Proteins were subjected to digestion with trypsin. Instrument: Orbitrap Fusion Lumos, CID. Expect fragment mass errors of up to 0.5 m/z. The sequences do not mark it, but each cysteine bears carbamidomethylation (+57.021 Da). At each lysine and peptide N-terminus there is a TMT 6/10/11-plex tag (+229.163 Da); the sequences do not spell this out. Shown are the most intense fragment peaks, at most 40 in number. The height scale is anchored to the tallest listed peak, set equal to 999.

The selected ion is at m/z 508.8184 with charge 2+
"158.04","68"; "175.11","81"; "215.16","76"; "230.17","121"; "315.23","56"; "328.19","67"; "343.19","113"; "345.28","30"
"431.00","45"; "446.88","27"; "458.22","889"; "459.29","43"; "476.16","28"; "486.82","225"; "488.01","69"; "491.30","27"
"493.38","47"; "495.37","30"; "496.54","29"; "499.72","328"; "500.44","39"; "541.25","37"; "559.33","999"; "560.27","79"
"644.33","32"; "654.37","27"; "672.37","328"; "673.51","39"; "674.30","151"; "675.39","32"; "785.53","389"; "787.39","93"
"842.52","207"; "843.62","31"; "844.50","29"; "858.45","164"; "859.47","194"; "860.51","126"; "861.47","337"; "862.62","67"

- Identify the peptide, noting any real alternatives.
  LDTLLGR (prob. 95%)

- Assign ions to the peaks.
  158.04: y1-17
175.11: y1
215.16: y2-17
315.23: a1
328.19: y3-17
343.19: b1
345.28: y3
458.22: b2 or y4
499.72: parent-18^2
559.33: y5 or b3
654.37: b4-18
672.37: b4
673.51: b4 M+1
674.30: y6
675.39: y6 M+1
785.53: b5
842.52: b6
843.62: b6 M+1

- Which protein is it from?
  Pulmonary surfactant-associated protein B (SFTPB, P07988), residues 258 to 264.

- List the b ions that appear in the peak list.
  b1, b4, b5 and b6.

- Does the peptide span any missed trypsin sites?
  No missed sites.